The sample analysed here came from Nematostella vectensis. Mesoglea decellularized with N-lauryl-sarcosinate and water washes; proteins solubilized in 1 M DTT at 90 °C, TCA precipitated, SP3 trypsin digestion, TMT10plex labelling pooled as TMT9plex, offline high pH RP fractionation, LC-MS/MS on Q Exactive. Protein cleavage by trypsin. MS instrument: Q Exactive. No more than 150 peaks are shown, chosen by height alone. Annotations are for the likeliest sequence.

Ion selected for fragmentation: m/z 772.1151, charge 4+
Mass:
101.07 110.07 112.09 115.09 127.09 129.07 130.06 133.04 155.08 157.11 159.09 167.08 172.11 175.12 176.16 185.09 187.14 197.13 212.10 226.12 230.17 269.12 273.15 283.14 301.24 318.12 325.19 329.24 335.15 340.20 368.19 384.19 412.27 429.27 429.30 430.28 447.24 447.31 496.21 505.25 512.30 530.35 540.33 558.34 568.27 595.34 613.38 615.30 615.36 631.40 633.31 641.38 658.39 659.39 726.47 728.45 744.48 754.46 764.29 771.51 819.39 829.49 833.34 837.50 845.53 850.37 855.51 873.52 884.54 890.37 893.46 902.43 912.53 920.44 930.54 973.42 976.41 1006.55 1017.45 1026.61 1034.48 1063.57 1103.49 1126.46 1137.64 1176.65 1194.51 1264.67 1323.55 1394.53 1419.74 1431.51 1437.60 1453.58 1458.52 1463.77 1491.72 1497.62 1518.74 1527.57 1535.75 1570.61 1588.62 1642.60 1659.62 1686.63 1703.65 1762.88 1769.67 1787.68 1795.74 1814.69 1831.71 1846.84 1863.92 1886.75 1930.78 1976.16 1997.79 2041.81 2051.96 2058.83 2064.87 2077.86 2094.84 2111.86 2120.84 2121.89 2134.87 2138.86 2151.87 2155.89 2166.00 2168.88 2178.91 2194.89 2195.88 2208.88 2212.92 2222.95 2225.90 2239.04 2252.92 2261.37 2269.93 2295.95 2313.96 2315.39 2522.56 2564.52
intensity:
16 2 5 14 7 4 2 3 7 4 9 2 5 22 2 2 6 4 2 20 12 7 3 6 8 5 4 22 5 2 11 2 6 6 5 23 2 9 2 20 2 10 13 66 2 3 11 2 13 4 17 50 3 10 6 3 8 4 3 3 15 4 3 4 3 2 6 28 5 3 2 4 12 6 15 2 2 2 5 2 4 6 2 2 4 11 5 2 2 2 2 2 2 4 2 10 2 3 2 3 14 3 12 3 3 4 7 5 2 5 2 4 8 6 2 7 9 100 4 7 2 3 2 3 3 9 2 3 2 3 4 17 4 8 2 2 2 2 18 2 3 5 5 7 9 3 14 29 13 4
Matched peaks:
mz,ion
175.12,y1 +R
335.15,y2 +C[Carbamidomethyl]
505.25,y4 +GL
633.31,y5 +Q
819.39,y6 +W
920.44,y7 +T
1034.48,y8 +N
1194.51,y9 +C[Carbamidomethyl]
1323.55,y10 +E
1437.60,y11 +N
1703.65,y13 +D[Cation:Ca]I
1831.71,y14 +Q
1930.78,y15 +V
2058.83,y16 +Q
2155.89,y17 +P
2212.92,y18 +G
2313.96,y19 +T
329.24,b1 +[TMT6plex]-V
430.28,b2 +T
558.34,b3 +Q
659.39,b4 +T
873.52,b6 +LT
930.54,b7 +G
1535.75,b12
1762.88,b14 +IN
2051.96,b16 +EC[Carbamidomethyl]
2166.00,b17 +N
157.11,y1-18
318.12,y2-17
902.43,y7-18
1017.45,y8-17
1686.63,y13-17
1814.69,y14-17
2041.81,y16-17
2138.86,y17-17
2194.89,y18-18
2295.95,y19-18
412.27,b2-18
540.33,b3-18
641.38,b4-18
754.46,b5-18
855.51,b6-18
912.53,b7-18
1137.64,b9-18
1518.74,b12-17
301.24,a1
530.35,a3
631.40,a4
845.53,a6
127.09,internal-GP-28
155.08,internal-GP
226.12,internal-PQ
283.14,internal-GPQ
325.19,internal-PQV
384.19,internal-TGPQ
101.07,immonium Q
112.09,immonium R-17
133.04,immonium C(cam)
159.09,immonium W
230.17,whole tag
2195.88,y18-18+i
Sequence: [TMT6plex]-VTQTLTGPQVQDINEC[Carbamidomethyl]NTWQGLC[Carbamidomethyl]R with a calcium ion in place of two protons (+37.947 Da) (unlocalised)
Confidence: 0.90
Protein: Uncharacterized protein (NEMVEDRAFT_v1g224395, A7TA59); Position in protein: 126-149; Taxon: Nematostella vectensis; Precursor neutral mass: 3084.431 Da